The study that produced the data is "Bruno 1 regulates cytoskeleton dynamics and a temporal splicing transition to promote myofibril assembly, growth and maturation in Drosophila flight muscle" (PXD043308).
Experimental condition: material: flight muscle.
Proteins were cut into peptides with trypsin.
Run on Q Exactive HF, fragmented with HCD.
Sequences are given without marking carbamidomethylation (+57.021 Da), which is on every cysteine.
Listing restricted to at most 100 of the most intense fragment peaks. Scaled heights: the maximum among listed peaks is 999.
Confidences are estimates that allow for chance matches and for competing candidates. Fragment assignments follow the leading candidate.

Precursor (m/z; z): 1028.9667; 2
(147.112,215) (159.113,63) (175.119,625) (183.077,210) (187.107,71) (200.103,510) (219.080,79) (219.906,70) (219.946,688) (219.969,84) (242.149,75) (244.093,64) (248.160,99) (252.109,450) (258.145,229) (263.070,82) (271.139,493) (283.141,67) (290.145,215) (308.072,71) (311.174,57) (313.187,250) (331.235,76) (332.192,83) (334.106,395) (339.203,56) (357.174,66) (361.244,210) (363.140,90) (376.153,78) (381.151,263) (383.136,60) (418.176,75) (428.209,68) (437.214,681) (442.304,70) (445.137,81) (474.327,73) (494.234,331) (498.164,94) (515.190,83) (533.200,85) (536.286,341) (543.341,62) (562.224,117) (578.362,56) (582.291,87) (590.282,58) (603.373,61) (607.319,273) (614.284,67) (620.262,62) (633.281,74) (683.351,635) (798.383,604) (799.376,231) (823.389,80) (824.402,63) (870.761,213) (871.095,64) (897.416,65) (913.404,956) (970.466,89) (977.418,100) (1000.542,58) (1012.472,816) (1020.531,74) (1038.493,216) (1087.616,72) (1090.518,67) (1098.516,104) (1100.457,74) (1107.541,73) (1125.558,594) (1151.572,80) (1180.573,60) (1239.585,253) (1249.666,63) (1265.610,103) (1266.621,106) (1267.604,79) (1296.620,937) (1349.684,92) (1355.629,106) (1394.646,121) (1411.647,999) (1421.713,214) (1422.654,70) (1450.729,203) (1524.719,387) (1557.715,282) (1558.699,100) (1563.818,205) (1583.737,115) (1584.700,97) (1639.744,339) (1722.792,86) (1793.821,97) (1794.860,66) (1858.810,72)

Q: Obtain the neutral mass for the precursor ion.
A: 2055.919 Da, from (m/z − 1.00728) × 2.

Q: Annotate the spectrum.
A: 175.119 [y1] | 290.145 [y2] | 437.214 [y3] | 536.286 [y4] | 683.351 [y5] | 798.383 [y6] | 913.404 [y7] | 1012.472 [y8] | 1125.558 [y9] | 1296.620 [y11] | 1411.647 [y12] | 1524.719 [y13] | 1639.744 [y14] | 200.103 [b2] | 271.139 [b3] | 418.176 [b4] | 533.200 [b5] | 1107.541 [y9-H2O] | 1722.792 [y15-CH4SO] | 1793.821 [y16-CH4SO] | 183.077 [b2-NH3] | 515.190 [b5-H2O] | 582.291 [b6-CH4SO] | 219.080 [int AM(+15.99)] | 263.070 [int M(+15.99)D] | 334.106 [int AM(+15.99)D] | 376.153 [int M(+15.99)DL]

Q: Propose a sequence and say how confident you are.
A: AQAM(+15.99)DLDGNLVDDFVFDR
Estimated confidence: near certain, 99%
Likely interfering peptide: HNEIITDFQEQVEILTK/2 at m/z 1029.03, with 147.112 [y1] | 248.160 [y2] | 252.109 [b2] | 361.244 [y3] | 381.151 [b3] | 474.327 [y4] | 494.234 [b4] | 603.373 [y5] | 607.319 [b5] | 823.389 [b7] | 970.466 [b8] | 1098.516 [b9] | 1349.684 [y11] | 1355.629 [b11] | 1563.818 [y13] | 1583.737 [b13]